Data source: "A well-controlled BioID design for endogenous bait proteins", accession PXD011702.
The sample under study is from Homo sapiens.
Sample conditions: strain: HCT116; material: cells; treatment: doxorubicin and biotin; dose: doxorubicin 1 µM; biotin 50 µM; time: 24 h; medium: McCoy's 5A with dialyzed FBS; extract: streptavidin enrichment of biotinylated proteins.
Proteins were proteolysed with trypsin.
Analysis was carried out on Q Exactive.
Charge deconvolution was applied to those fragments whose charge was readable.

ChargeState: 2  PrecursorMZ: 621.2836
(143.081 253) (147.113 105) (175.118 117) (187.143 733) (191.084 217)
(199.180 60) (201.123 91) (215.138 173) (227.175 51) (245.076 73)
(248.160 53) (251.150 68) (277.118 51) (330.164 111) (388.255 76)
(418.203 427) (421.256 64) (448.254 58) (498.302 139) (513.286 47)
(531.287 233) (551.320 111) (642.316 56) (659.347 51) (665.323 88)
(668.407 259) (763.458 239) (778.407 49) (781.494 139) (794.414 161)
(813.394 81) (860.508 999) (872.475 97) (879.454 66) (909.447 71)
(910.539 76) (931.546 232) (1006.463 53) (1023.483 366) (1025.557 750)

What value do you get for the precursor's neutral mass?
Applying (m/z − 1.00728) × 2 yields 1240.553 Da.

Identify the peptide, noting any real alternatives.
1. SMNDGWYGALK - 0.99

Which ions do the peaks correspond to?
y1 = 147.11 | y4 = 388.26 | y5 = 551.32 | y7 = 794.41 | y8 = 909.45 | y9 = 1023.48 | y9-NH3 = 1006.46 | a2 = 191.08

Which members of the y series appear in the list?
y1, y4, y5, y7, y8 and y9.

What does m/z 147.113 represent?
m/z 147.113 represents y1, namely the last residue (K), charge 1+.

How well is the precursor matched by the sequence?
The expected m/z is 621.2846, making the error -1.6 ppm.

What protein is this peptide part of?
Tight junction protein 1 (TJP1, Q07157), residues 777 to 787.